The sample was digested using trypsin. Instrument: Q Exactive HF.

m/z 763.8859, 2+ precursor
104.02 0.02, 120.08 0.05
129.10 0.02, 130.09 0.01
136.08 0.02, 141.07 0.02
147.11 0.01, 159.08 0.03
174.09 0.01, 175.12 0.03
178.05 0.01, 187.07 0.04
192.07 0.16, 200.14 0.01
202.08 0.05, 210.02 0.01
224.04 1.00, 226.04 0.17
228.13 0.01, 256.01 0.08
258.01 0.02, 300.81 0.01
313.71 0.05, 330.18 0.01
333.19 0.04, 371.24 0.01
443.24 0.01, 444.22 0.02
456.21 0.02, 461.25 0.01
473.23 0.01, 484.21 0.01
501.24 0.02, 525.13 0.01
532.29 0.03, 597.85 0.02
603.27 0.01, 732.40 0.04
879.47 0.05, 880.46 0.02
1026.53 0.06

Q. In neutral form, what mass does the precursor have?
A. 1525.757 Da, i.e. (m/z − 1.00728) × 2.

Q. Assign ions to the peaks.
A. 147.11 -> y1+, 333.19 -> y2+, 461.25 -> y3+, 532.29 -> y4+, 732.40 -> y6+, 879.47 -> y7+, 1026.53 -> y8+, 187.07 -> b2+, 501.24 -> b5+, 129.10 -> y1-H2O+, 130.09 -> y1-NH3+, 444.22 -> y3-NH3+, 484.21 -> b5-NH3+, 159.08 -> a2+, 473.23 -> a5+, 120.08 -> immonium F

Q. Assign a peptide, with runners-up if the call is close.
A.
  GESNLFFSLAQWK: 0.99

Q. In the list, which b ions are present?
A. b2 and b5.